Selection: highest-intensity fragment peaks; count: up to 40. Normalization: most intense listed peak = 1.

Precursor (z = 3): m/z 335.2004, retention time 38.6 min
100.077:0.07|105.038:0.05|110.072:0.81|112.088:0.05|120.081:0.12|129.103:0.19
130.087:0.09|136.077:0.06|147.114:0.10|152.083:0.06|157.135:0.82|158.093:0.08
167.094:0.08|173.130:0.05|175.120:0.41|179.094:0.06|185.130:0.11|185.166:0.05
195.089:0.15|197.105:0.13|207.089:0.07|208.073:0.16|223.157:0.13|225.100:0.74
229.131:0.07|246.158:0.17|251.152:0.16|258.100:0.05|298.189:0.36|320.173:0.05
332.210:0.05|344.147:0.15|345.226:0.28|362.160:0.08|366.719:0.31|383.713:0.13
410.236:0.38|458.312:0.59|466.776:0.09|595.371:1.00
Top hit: ALSHHLVAR (0.99)
Chemical formula: C44H74N16O11; Monoisotopic mass: 1002.5723 Da; Error: +7.0 ppm; Intensity explained: 82%; Protein: Clustered mitochondria protein homolog (CLUH, O75153); Position in protein: 1146-1154; Species: Homo sapiens
Assignments: y1 175.12 | y2 246.16 | y3 345.23 | y4 458.31 | y5 595.37 | y5(2+) 298.19 | y6(2+) 366.72 | y7(2+) 410.24 | y8(2+) 466.78 | b2 185.13 | y1-NH3 158.09 | y2-NH3 229.13 | a2 157.14 | internal SH-CO 197.11 | internal SH-H2O 207.09 | internal HL-CO 223.16 | internal SH 225.10 | internal HL 251.15 | internal SHH-H2O 344.15 | internal SHH 362.16 | Imm-H 110.07 | Imm-R-NH3 112.09

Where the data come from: Material from Homo sapiens was analysed. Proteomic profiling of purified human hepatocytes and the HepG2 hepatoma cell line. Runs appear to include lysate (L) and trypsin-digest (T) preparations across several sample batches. The experiment used HCD for fragmentation.